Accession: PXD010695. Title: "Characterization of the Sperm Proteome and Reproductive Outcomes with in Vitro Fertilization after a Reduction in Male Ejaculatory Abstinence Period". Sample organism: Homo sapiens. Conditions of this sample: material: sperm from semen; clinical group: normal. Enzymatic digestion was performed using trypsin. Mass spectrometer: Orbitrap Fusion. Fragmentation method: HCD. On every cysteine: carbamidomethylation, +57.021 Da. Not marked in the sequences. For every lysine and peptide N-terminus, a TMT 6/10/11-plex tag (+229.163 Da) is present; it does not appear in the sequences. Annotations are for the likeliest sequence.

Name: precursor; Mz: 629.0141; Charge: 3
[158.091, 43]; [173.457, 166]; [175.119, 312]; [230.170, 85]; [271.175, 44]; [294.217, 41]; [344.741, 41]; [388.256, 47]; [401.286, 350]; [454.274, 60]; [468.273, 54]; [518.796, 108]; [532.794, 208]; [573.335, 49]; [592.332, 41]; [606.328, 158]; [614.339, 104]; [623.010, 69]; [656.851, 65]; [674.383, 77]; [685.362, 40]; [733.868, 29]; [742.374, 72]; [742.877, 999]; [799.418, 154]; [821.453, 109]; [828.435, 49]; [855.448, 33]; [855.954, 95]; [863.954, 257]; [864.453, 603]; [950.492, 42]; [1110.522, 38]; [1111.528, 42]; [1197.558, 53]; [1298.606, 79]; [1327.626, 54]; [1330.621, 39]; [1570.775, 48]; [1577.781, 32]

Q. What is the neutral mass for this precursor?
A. Applying (m/z − 1.00728) × 3 yields 1884.020 Da.

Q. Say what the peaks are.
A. 175.119 -> y1+ +R, 401.286 -> y3+ +IL, 573.335 -> y5+ +GD, 674.383 -> y6+ +T, 821.453 -> y7+ +F, 950.492 -> y8+ +E, 1110.522 -> y9+ +C, 1197.558 -> y10+ +S, 1298.606 -> y11+ +T, 294.217 -> b1++ +K, 344.741 -> b2++ +T, 388.256 -> b3++ +S, 468.273 -> b4++ +C, 532.794 -> b5++ +E, 606.328 -> b6++ +F, 656.851 -> b7++ +T, 685.362 -> b8++ +G, 742.877 -> b9++ +D, 799.418 -> b10++ +I, 855.954 -> b11++ +L, 158.091 -> y1-NH3+, 271.175 -> y2-NH3+, 733.868 -> b9-H2O++, 623.010 -> prec-H2O+++, 230.170 -> intact tag, 1111.528 -> y9+ M+1

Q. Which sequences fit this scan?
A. KTSCEFTGDILR, 99%

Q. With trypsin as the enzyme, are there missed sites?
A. Yes: after K1 (1 in all).